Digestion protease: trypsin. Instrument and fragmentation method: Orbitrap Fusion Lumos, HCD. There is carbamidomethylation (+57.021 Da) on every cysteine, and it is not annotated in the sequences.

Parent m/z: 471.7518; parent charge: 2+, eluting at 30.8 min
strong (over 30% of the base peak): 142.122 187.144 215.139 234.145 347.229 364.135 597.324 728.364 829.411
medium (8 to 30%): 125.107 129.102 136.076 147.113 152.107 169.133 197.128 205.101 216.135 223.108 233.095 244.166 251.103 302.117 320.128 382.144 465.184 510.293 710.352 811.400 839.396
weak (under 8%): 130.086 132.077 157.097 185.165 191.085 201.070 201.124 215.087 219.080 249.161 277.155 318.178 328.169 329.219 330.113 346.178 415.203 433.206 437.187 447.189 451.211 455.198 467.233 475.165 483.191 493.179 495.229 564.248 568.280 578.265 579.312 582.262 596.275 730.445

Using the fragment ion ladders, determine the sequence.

The precursor, m/z 471.7518 with charge state 2+, has neutral mass 941.489 Da.

y ladder, starting at 19.018 for water plus a proton, read from the C-terminus:
y1 147.113: +128.095 = K
y2 234.145: +87.032 = S
y3 347.229: +113.084 = L/I
y4 510.293: +163.064 = Y
y5 597.324: +87.031 = S
y6 728.364: +131.040 = M
y7 829.411: +101.047 = T
MH+ minus the last y ion: 113.09 = L/I

The b-ion series, read from the N-terminus, with a start of 1.007 (one proton):
b2 215.139: +214.132 = possibly L/I + T (order not shown)
b3 346.178: +131.039 = M
b4 433.206: +87.028 = S
b5 596.275: +163.069 = Y
(MH+ - H2O) less the final b ion: 328.21 = a gap, not read here

The spectrum matches LTMSYLSK, whose calculated mass is 941.489 Da. These steps cannot tell L from I.

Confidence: very high, 99%
Peaks accounted for: 147.113 y1, 234.145 y2, 347.229 y3, 510.293 y4, 597.324 y5, 728.364 y6, 829.411 y7, 215.139 b2, 346.178 b3, 433.206 b4, 596.275 b5, 129.102 y1-H2O, 130.086 y1-NH3, 216.135 y2-H2O, 329.219 y3-H2O, 579.312 y5-H2O, 710.352 y6-H2O, 811.400 y7-H2O, 197.128 b2-H2O, 328.169 b3-H2O, 578.265 b5-H2O, 187.144 a2, 568.280 a5, 191.085 int(MS-CO), 201.070 int(MS-H2O), 201.124 int(LS), 205.101 int(TM-CO), 219.080 int(MS), 223.108 int(SY-CO), 233.095 int(TM), 249.161 int(YL-CO), 251.103 int(SY), 277.155 int(YL), 302.117 int(TMS-H2O), 320.128 int(TMS), 364.135 int(MSY-H2O), 382.144 int(MSY), 483.191 int(TMSY), 495.229 int(MSYL), 136.076 immonium Y